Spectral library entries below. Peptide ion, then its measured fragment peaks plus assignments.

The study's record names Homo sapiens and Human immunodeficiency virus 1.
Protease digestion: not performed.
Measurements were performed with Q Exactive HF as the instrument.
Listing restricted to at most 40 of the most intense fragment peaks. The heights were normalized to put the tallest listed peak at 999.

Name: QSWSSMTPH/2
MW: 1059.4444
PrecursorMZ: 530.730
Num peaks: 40
74.060 145 T immonium
84.044 212 Q-NH3 immonium
84.081 774
86.097 999
104.071 180
110.071 487 H immonium
115.087 122
120.081 713
122.081 121
129.102 849
132.102 162
136.076 363
156.077 465 y1
159.092 580 W immonium
166.086 169
182.081 185
183.149 288
187.086 147
198.087 216 b2-H2O
201.134 169
211.144 161
216.098 129 b2
219.149 474
235.119 447 y2-H2O
247.144 256
253.130 903 y2
259.122 166
367.140 143
453.245 123
567.300 276
572.249 240 y5
659.281 300 y6
708.402 250
772.394 125
795.435 276
845.360 124 y7
901.510 236
929.506 238
1042.440 413
1059.593 139
Reliability: almost certain